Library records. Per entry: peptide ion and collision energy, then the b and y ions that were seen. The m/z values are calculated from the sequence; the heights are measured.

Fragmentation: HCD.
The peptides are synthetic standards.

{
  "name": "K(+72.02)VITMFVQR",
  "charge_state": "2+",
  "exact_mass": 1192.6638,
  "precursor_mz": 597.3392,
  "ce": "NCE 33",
  "mass_to_charge": [175.119, 300.192, 303.178, 402.246, 413.276, 514.324, 549.314, 680.355, 781.403, 894.487, 993.555],
  "intensity": [8, 25, 3, 4, 6, 1, 10, 14, 50, 100, 16],
  "label": ["y1", "b2", "y2", "y3", "b3", "b4", "y4", "y5", "y6", "y7", "y8"]
}

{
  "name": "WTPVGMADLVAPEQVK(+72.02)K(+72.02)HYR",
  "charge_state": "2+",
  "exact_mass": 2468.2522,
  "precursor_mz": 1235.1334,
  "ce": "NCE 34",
  "mass_to_charge": [175.119, 288.134, 338.182, 385.187, 475.241, 541.277, 675.357, 743.354, 875.473, 974.542, 1091.570, 1102.600, 1231.643, 1328.696, 1399.733, 1498.801, 1611.885, 1726.912, 1797.949, 1928.990, 1986.011],
  "intensity": [14, 6, 8, 11, 11, 2, 9, 2, 8, 4, 5, 7, 3, 100, 84, 34, 18, 12, 13, 3, 5],
  "label": ["y1", "b2", "y2", "b3", "y3", "b5", "y4", "b7", "y5", "y6", "y18^2", "y7", "y8", "y9", "y10", "y11", "y12", "y13", "y14", "y15", "y16"]
}

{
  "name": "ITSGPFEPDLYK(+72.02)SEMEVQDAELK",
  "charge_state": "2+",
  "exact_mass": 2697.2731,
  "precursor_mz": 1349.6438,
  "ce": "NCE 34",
  "mass_to_charge": [147.113, 215.139, 260.197, 575.304, 703.362, 802.430, 1278.588],
  "intensity": [58, 62, 60, 52, 80, 100, 85],
  "label": ["y1", "b2", "y2", "y5", "y6", "y7", "y11"]
}

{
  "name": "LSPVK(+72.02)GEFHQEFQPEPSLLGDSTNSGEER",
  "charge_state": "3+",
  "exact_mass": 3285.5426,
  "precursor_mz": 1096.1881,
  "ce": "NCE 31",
  "mass_to_charge": [175.119, 201.123, 289.132, 298.176, 304.162, 397.245, 490.226, 577.258, 582.760, 597.361, 598.309, 639.302, 662.830, 731.344, 736.364, 783.425, 844.392, 848.920, 879.380, 908.421, 913.441, 961.968, 994.407, 1051.429, 1110.506, 1164.513, 1248.108, 1252.570, 1324.653, 1345.602, 1364.629, 1461.682, 1471.722, 1543.720, 1556.723, 1590.724, 1599.780, 1687.777, 1825.875],
  "intensity": [26, 22, 2, 38, 12, 30, 18, 12, 6, 15, 3, 10, 37, 100, 18, 5, 73, 5, 37, 23, 35, 9, 18, 83, 12, 79, 10, 16, 28, 12, 8, 67, 6, 10, 3, 4, 16, 24, 8],
  "label": ["y1", "b2", "y5^2", "b3", "y2", "b4", "y4", "y5", "y11^2", "b5", "b10^2", "y12^2", "b11^2", "y14^2", "b12^2", "b7", "y16^2", "b14^2", "y8", "y17^2", "b15^2", "b16^2", "y9", "y10", "y20^2", "y11", "b22^2", "y22^2", "b11", "y24^2", "y13", "y14", "b12", "y27^2", "b28^2", "y15", "b13", "y16", "b15"]
}

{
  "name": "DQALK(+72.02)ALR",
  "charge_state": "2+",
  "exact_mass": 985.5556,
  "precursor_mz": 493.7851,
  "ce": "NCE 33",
  "mass_to_charge": [175.119, 244.093, 280.182, 288.203, 315.130, 336.724, 359.240, 559.356, 672.440, 699.367, 743.477],
  "intensity": [25, 51, 2, 9, 22, 4, 27, 52, 52, 1, 100],
  "label": ["y1", "b2", "y4^2", "y2", "b3", "y5^2", "y3", "y4", "y5", "b6", "y6"]
}

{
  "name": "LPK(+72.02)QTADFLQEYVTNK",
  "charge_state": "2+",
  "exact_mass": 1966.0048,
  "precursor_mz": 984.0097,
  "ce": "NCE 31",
  "mass_to_charge": [147.113, 211.144, 261.156, 362.203, 411.260, 461.272, 487.253, 539.319, 543.795, 571.298, 607.824, 624.335, 640.366, 664.330, 672.346, 711.404, 753.378, 753.877, 803.412, 826.430, 881.436, 910.957, 927.468, 994.520, 1086.583, 1141.589, 1214.642, 1256.616, 1327.653, 1343.684, 1428.701, 1556.759, 1756.875],
  "intensity": [65, 33, 35, 74, 100, 33, 21, 50, 20, 7, 3, 34, 3, 6, 22, 6, 23, 1, 3, 9, 13, 4, 46, 14, 12, 24, 13, 20, 10, 13, 18, 14, 3],
  "label": ["y1", "b2", "y2", "y3", "b3", "y4", "b8^2", "b4", "b9^2", "y9^2", "b10^2", "y5", "b5", "y11^2", "b11^2", "b6", "y6", "b12^2", "b13^2", "b7", "y7", "b15^2", "y15^2", "y8", "b9", "y9", "b10", "y10", "y11", "b11", "y12", "y13", "y14"]
}

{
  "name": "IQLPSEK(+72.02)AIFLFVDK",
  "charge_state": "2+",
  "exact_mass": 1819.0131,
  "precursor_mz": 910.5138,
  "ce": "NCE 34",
  "mass_to_charge": [147.113, 242.150, 262.140, 355.234, 361.208, 452.287, 508.277, 576.837, 600.337, 621.361, 668.361, 733.401, 768.429, 789.943, 881.513, 939.515, 952.550, 1152.666, 1199.667, 1281.709, 1368.741, 1465.794, 1578.878],
  "intensity": [6, 100, 15, 10, 9, 1, 14, 1, 1, 8, 1, 14, 20, 5, 10, 2, 15, 10, 1, 4, 11, 42, 8],
  "label": ["y1", "b2", "y2", "b3", "y3", "b4", "y4", "y9^2", "b10^2", "y5", "b6", "y12^2", "y6", "y13^2", "y7", "b8", "y8", "y9", "b10", "y10", "y11", "y12", "y13"]
}

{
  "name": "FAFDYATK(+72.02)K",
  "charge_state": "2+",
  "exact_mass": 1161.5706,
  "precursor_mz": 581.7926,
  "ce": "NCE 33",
  "mass_to_charge": [147.113, 219.113, 341.692, 347.229, 366.181, 448.277, 472.740, 481.208, 519.314, 682.377, 797.404, 944.472, 1015.509],
  "intensity": [18, 84, 2, 56, 4, 57, 3, 6, 46, 76, 77, 100, 36],
  "label": ["y1", "b2", "y5^2", "y2", "b3", "y3", "y7^2", "b4", "y4", "y5", "y6", "y7", "y8"]
}

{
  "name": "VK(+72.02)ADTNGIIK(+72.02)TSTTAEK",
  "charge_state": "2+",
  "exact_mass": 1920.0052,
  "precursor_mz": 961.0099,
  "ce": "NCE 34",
  "mass_to_charge": [147.113, 300.192, 371.229, 636.320, 737.368, 937.484, 1050.568, 1220.673, 1621.828],
  "intensity": [49, 100, 68, 31, 65, 69, 54, 34, 24],
  "label": ["y1", "b2", "b3", "y6", "y7", "y8", "y9", "y11", "y15"]
}

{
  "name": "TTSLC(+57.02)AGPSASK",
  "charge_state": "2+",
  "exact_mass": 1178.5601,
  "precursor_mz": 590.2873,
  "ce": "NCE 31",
  "mass_to_charge": [147.113, 203.103, 234.145, 290.135, 305.182, 309.166, 389.182, 392.214, 403.219, 445.724, 489.267, 539.763, 546.288, 563.249, 617.325, 634.286, 777.356, 890.440, 977.472, 1078.520],
  "intensity": [25, 68, 24, 10, 12, 39, 22, 1, 5, 7, 31, 4, 68, 4, 71, 1, 100, 32, 67, 2],
  "label": ["y1", "b2", "y2", "b3", "y3", "y7^2", "y8^2", "y4", "b4", "y9^2", "y5", "y11^2", "y6", "b5", "y7", "b6", "y8", "y9", "y10", "y11"]
}

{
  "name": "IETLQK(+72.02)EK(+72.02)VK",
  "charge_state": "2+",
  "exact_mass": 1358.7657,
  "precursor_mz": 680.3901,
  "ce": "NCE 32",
  "mass_to_charge": [147.113, 243.134, 246.181, 344.182, 446.297, 452.261, 457.266, 508.803, 575.340, 585.324, 607.337, 775.456, 785.440, 903.515, 914.483, 1016.599, 1117.646, 1246.689],
  "intensity": [64, 100, 8, 39, 15, 10, 5, 6, 10, 4, 2, 34, 6, 14, 8, 22, 37, 15],
  "label": ["y1", "b2", "y2", "b3", "y3", "y6^2", "b4", "y7^2", "y4", "b5", "b9^2", "y5", "b6", "y6", "b7", "y7", "y8", "y9"]
}